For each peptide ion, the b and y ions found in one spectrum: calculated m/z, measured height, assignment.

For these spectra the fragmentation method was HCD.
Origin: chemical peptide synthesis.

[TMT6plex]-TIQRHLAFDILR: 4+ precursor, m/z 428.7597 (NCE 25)
175.119,10[y1] 201.147,3[y3²⁺] 288.203,30[y2] 289.178,6[b5³⁺] 326.873,22[b6³⁺] 331.218,2[b1] 332.195,7[y5²⁺] 350.552,32[b7³⁺]
364.734,7[b4²⁺] 399.575,2[b8³⁺] 401.287,34[y3] 424.255,6[y7²⁺] 433.264,100[b5²⁺] 437.917,34[b9³⁺] 444.302,1[b2] 489.806,41[b6²⁺]
516.314,55[y4] 525.325,82[b7²⁺] 598.859,10[b8²⁺] 634.865,1[y10²⁺] 656.372,34[b9²⁺] 663.382,49[y5] 712.914,2[b10²⁺] 728.462,3[b4]
734.420,9[y6]

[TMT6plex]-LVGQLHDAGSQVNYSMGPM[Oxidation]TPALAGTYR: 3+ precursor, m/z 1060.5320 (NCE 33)
175.119,20[y1] 343.254,20[b1] 439.276,10[b6²⁺] 442.323,10[b2] 496.251,30[y4] 496.790,70[b7²⁺] 532.309,40[b8²⁺] 560.819,50[b9²⁺]
567.289,30[y5] 597.303,10[y11²⁺] 604.335,30[b10²⁺] 627.403,20[b4] 668.365,90[b11²⁺] 680.373,10[y6] 717.899,60[b12²⁺] 740.487,40[b5]
774.920,100[b13²⁺] 848.462,90[y8] 856.452,50[b14²⁺] 877.546,20[b6] 899.968,30[b15²⁺] 949.510,20[y9] 992.573,30[b7] 993.999,20[b17²⁺]
1063.610,20[b8] 1193.598,20[y11] 1250.620,40[y12] 1381.660,20[y13]

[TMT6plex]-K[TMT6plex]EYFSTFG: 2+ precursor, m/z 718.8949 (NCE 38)
223.108,31[y2] 324.155,3[y3] 513.805,69[b4²⁺] 557.321,100[b5²⁺] 587.428,9[b1] 607.845,72[b6²⁺] 681.379,16[b7²⁺] 716.471,13[b2]
879.534,13[b3] 1026.602,11[b4] 1113.635,10[b5] 1214.682,4[b6]

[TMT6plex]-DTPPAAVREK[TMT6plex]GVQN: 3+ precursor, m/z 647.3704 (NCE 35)
133.061,12[y1] 261.119,10[y2] 345.197,100[b1] 446.245,70[b2] 519.301,10[b8²⁺] 530.309,3[y7²⁺] 543.298,4[b3] 579.843,4[y8²⁺]
583.822,9[b9²⁺] 615.362,4[y9²⁺] 699.407,16[y11²⁺] 711.387,33[b5] 747.933,66[y12²⁺] 774.467,9[y5] 782.425,63[b6] 790.962,9[b11²⁺]
798.457,75[y13²⁺] 840.496,6[b12²⁺] 881.493,7[b7] 903.510,10[y6] 904.525,4[b13²⁺]

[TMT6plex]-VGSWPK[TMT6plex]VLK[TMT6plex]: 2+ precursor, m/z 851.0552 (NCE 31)
329.239,39[b1] 376.276,36[y1] 386.260,12[b2] 473.292,31[b3] 489.360,22[y2] 521.873,43[y5²⁺] 557.345,4[b6²⁺] 588.428,10[y3]
606.879,13[b7²⁺] 614.913,16[y6²⁺] 658.429,11[y7²⁺] 659.371,57[b4] 663.421,26[b8²⁺] 686.939,36[y8²⁺] 945.686,6[y4] 1042.739,100[y5]
1113.682,12[b6] 1212.750,19[b7] 1228.818,17[y6] 1315.850,9[y7] 1325.835,22[b8] 1372.872,44[y8]

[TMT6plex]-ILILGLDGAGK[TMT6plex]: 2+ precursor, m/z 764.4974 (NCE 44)
343.254,85[b1] 376.276,15[y1] 433.297,25[y2] 456.338,100[b2] 504.334,7[y3] 561.356,59[y4] 569.422,52[b3] 676.383,19[y5]
682.506,13[b4] 739.528,16[b5] 789.467,6[y6] 846.488,24[y7] 852.612,3[b6] 959.572,17[y8] 967.639,7[b7] 1024.660,3[b8]
1072.656,6[y9] 1095.698,1[b9] 1185.740,6[y10]

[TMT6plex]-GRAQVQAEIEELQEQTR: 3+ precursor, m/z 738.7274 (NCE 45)
175.119,100[y1] 222.150,16[b2²⁺] 276.167,16[y2] 287.192,9[b1] 321.698,17[b4²⁺] 371.232,6[b5²⁺] 404.225,23[y3] 435.261,72[b6²⁺]
470.780,32[b7²⁺] 514.330,32[b3] 533.268,14[y4] 535.301,88[b8²⁺] 591.843,29[b9²⁺] 642.388,19[b4] 656.365,51[b10²⁺] 661.326,17[y5]
720.886,21[b11²⁺] 741.457,8[b5] 774.410,29[y6] 869.515,10[b6] 903.453,28[y7] 940.553,12[b7] 1032.496,29[y8] 1069.595,25[b8]
1145.580,25[y9] 1274.622,8[y10] 1440.764,7[b11]

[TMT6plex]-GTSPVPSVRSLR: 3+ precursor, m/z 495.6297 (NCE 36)
175.119,31[y1] 288.203,2[y2] 315.706,3[y5²⁺] 375.235,6[y3] 388.239,5[b2] 407.748,19[y7²⁺] 475.271,100[b3] 505.809,8[y9²⁺]
531.336,1[y4] 549.325,6[y10²⁺] 555.827,6[b9²⁺] 572.324,2[b4] 599.343,6[b10²⁺] 599.849,8[y11²⁺] 655.885,11[b11²⁺] 671.393,24[b5]
717.437,2[y6] 814.489,19[y7] 855.477,1[b7] 913.558,1[y8] 1010.611,3[y9]

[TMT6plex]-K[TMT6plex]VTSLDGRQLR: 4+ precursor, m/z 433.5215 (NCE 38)
175.119,13[y1] 288.203,6[y2] 294.218,5[b1²⁺] 315.196,100[y5²⁺] 343.752,4[b2²⁺] 394.276,8[b3²⁺] 416.262,9[y3] 437.792,15[b4²⁺]
439.275,3[b8³⁺] 472.767,1[y8²⁺] 481.961,2[b9³⁺] 494.334,4[b5²⁺] 519.656,2[b10³⁺] 523.291,2[y9²⁺] 551.847,29[b6²⁺] 572.825,2[y10²⁺]
580.358,2[b7²⁺] 629.384,1[y5]

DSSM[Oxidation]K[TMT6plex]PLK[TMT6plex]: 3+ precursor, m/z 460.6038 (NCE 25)
203.066,5[b2] 290.098,2[b3] 293.710,25[y3²⁺] 376.276,26[y1] 397.699,21[b5²⁺] 437.134,2[b4] 446.226,4[b6²⁺] 472.339,29[y4²⁺]
489.360,8[y2] 545.857,7[y5²⁺] 586.413,100[y3] 589.373,7[y6²⁺] 794.392,9[b5]